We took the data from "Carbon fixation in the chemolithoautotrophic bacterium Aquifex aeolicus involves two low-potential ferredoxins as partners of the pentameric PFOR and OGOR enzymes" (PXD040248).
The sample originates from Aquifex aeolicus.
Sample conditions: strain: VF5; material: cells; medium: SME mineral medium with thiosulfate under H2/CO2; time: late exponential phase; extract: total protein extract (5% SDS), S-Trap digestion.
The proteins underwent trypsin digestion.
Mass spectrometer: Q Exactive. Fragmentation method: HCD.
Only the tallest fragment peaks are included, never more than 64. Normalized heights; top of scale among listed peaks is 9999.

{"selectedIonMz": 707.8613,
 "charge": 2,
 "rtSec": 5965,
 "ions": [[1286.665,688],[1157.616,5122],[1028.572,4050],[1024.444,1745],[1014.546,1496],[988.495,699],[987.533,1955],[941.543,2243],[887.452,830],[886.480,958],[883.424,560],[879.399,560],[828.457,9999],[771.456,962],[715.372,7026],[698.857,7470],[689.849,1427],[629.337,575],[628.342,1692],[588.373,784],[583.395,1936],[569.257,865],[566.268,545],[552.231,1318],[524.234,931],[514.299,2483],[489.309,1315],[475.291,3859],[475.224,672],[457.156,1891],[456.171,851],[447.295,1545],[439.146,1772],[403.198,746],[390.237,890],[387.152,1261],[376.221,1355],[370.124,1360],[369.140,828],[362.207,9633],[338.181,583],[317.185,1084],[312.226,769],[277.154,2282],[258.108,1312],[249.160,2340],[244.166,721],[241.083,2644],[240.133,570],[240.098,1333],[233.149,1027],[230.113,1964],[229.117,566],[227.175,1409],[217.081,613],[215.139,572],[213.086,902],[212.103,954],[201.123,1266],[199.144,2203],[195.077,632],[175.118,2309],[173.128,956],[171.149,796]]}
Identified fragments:
ion	m/z
y7	828.457
prec-H2O^2+	698.857
y6	715.372
y10	1157.616
y9	1028.572
b2-NH3	241.083
y4	514.299
y1	175.118
y8	941.543
a2	230.113
b4-NH3	457.156
y5	628.342
internal-IL	227.175
b3-NH3	370.124
b2-H2O	240.098
b2	258.108
internal-SI	201.123
b3	387.152
internal-SI-CO	173.128
internal-NP	212.103
b5-H2O	569.257
b4-H2O	456.171
b3-H2O	369.140
y11	1286.665
internal-ES	217.081
b8-H2O	883.424
Leading candidate: QEESILSNPLER
Estimated confidence: 0.99
Modified residues: none
Elemental formula: C59H99N17O23
Theoretical neutral mass: 1413.7100 Da
Precursor mass error: -1.4 ppm
Explained intensity: 54%
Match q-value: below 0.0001
Protein match: Uncharacterized protein aq_1347 (aq_1347, O67362)
Location: 18-29
Measured neutral mass: 1413.708 Da